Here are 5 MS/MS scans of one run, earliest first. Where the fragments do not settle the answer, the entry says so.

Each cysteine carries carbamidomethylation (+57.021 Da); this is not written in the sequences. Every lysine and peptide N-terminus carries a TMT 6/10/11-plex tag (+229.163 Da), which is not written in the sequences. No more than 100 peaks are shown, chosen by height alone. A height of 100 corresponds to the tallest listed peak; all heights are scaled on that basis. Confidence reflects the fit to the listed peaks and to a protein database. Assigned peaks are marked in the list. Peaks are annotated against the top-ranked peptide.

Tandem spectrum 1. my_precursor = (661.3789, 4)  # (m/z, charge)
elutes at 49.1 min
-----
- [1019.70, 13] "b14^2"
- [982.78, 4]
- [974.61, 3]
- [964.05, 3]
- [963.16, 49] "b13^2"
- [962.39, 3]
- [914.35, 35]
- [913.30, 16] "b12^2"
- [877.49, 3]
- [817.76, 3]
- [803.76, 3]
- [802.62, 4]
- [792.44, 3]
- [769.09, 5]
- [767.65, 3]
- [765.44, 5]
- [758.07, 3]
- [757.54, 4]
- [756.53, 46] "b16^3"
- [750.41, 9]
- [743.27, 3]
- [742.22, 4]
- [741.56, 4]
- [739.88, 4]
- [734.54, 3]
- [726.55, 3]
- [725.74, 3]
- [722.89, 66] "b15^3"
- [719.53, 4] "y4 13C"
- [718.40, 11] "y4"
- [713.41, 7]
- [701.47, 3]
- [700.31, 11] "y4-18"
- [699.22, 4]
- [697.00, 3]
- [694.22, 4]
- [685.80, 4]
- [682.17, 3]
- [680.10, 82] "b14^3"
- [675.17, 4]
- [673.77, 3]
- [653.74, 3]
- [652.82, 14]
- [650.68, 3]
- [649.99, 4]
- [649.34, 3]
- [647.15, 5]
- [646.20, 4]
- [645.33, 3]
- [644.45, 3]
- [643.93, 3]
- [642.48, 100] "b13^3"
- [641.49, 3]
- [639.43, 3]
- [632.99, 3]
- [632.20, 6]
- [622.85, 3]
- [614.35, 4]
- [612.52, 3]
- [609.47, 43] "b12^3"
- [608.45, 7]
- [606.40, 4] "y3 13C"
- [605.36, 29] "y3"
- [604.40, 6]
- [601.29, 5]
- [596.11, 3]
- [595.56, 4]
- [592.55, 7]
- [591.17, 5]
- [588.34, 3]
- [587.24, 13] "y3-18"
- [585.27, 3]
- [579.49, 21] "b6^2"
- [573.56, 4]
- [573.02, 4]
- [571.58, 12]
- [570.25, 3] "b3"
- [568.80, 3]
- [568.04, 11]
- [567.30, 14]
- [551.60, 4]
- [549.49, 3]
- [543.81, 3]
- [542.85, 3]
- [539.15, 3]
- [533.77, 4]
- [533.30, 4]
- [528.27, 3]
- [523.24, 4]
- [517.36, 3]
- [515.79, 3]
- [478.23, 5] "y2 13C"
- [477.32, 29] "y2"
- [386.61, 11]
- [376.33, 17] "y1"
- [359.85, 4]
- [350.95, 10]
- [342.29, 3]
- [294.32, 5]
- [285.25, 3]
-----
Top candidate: SRPKDDPEVDDLVLQTK (prob. 99%)

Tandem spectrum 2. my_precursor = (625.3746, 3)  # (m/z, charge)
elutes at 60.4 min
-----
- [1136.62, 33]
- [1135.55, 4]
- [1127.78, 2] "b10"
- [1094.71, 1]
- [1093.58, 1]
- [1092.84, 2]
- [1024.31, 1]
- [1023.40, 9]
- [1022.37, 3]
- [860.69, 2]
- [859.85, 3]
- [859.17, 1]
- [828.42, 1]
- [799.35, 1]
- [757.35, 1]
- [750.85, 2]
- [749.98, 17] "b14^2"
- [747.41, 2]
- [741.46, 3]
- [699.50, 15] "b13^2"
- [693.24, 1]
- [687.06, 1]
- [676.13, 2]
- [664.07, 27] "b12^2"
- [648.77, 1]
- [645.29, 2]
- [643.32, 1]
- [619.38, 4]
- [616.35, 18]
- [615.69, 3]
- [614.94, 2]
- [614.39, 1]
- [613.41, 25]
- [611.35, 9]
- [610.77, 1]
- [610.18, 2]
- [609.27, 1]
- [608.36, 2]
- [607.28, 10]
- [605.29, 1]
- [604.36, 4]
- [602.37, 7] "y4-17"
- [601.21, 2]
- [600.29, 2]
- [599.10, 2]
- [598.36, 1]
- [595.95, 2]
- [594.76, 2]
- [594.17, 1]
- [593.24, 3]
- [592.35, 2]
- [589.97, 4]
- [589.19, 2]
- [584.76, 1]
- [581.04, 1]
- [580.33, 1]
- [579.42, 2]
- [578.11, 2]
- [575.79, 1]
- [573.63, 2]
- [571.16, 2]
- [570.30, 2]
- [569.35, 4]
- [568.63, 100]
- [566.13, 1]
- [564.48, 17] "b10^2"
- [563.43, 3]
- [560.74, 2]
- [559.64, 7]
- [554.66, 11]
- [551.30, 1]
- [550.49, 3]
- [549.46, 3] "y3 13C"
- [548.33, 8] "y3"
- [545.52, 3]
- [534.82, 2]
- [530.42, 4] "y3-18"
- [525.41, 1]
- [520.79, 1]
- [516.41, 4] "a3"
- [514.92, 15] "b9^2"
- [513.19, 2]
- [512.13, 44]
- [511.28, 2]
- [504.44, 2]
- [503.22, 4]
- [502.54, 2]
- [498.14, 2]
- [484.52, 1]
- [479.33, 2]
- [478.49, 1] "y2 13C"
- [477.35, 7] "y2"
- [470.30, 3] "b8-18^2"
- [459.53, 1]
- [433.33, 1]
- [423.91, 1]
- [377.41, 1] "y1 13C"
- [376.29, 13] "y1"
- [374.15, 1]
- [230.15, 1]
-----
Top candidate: SLNIAASAAVQAATK (prob. 90%)

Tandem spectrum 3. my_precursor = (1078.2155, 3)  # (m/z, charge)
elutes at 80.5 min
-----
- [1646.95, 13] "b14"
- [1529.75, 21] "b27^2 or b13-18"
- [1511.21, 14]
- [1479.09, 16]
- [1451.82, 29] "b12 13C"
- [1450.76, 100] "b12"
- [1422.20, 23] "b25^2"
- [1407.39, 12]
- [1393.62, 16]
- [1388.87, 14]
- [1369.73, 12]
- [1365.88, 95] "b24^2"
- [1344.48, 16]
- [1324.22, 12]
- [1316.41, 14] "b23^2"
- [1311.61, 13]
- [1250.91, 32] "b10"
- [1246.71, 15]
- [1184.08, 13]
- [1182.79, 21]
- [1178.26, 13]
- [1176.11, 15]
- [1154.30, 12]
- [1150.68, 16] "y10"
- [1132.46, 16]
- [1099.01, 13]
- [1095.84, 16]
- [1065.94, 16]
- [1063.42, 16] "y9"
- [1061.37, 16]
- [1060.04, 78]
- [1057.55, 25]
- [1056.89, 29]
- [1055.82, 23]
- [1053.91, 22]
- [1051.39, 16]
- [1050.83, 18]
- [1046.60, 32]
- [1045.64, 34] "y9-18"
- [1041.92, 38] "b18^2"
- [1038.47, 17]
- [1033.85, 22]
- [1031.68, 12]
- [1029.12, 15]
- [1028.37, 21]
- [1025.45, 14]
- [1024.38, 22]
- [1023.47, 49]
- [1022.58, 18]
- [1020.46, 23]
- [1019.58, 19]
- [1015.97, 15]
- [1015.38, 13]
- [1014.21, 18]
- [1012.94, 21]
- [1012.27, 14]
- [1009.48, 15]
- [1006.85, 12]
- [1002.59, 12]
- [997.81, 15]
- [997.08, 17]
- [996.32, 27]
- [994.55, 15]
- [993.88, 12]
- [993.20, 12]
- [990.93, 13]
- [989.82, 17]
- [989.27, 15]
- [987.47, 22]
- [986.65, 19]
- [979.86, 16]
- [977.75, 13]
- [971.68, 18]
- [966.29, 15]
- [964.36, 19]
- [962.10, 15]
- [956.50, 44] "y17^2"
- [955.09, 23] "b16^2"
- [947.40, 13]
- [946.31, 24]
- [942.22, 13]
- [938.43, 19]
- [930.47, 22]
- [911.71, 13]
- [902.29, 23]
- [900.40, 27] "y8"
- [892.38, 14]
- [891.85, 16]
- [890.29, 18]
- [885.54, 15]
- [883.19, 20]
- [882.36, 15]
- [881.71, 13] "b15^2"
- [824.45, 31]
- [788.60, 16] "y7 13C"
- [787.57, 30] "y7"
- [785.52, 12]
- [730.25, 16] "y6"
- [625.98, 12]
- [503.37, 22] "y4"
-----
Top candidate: IQAGPQPEEAAEPVDFSSSYLGQVLNTR (prob. 90%)

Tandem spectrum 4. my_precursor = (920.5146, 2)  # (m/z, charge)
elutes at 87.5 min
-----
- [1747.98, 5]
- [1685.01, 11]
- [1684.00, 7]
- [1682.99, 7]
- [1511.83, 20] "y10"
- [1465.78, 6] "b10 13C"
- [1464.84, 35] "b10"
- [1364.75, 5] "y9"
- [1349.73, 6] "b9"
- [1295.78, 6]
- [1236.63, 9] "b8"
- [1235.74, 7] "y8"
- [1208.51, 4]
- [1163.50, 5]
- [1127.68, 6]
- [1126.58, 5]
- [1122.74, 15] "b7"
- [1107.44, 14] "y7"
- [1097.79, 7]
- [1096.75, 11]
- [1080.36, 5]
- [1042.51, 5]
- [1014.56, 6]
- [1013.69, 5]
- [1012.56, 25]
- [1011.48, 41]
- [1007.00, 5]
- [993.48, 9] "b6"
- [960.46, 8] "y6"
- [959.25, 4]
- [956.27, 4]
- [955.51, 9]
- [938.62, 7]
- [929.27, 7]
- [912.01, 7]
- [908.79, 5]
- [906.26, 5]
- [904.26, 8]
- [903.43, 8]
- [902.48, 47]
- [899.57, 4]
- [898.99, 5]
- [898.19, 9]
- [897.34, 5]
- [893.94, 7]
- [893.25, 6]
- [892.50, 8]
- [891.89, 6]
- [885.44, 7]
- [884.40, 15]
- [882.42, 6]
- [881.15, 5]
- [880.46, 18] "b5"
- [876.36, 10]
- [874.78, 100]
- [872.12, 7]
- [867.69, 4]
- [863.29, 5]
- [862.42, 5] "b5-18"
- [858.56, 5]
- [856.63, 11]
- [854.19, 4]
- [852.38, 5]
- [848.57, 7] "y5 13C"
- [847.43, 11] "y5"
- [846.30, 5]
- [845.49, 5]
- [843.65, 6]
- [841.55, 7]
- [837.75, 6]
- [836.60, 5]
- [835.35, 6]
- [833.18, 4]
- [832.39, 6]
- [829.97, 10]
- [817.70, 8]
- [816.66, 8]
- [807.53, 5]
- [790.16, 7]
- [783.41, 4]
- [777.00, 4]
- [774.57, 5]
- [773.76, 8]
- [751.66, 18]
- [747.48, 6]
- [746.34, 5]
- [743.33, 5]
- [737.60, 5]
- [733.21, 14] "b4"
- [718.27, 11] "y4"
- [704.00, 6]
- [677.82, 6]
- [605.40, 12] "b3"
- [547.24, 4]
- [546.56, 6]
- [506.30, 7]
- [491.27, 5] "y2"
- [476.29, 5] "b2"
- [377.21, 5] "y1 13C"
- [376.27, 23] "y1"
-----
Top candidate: VFEQFLENLDK (prob. 99%)

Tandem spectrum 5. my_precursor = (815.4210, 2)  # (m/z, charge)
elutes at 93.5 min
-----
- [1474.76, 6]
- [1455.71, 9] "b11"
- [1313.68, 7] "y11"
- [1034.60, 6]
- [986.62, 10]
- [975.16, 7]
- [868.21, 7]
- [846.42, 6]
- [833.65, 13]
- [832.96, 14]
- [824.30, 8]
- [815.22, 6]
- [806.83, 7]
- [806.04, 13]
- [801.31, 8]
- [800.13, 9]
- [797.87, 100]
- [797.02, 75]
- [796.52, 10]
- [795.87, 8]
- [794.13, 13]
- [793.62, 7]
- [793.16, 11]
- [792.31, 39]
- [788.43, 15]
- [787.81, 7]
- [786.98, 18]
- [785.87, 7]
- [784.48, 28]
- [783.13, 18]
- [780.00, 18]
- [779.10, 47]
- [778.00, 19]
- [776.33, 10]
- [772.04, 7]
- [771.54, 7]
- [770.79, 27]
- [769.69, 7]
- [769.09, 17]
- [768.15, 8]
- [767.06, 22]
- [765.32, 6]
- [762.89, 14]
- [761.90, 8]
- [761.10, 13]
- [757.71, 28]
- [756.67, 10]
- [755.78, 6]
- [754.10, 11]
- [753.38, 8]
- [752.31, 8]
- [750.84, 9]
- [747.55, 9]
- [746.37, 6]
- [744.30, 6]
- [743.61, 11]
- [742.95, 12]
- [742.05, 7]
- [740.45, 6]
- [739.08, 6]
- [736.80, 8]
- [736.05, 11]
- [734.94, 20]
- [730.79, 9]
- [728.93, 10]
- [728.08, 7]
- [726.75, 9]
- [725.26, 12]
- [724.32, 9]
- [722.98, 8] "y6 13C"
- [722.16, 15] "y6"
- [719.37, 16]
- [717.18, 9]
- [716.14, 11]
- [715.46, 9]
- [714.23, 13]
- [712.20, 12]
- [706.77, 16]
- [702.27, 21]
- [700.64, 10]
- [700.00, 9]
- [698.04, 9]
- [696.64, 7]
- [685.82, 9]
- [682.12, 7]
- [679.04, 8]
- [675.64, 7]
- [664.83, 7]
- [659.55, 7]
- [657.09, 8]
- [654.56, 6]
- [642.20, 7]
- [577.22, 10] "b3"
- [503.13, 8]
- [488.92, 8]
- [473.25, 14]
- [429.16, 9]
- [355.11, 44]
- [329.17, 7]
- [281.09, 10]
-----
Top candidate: SFLSMIGMMLDR (prob. 60%); or anything else (prob. 40%)

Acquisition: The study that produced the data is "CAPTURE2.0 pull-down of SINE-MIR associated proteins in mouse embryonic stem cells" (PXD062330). Material from Mus musculus was analysed. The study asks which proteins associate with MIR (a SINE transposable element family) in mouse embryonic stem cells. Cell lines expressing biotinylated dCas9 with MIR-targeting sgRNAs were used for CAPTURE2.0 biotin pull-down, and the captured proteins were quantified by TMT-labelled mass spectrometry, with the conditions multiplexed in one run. The sample: strain: embryonic stem cells; material: cells; extract: CAPTURE2.0 biotin pull-down (biotinylated dCas9 with MIR-targeting sgRNAs). Enzyme: trypsin. Recorded with CID fragmentation (instrument: Orbitrap Eclipse). The fragment scans are low resolution (about ±0.5 m/z).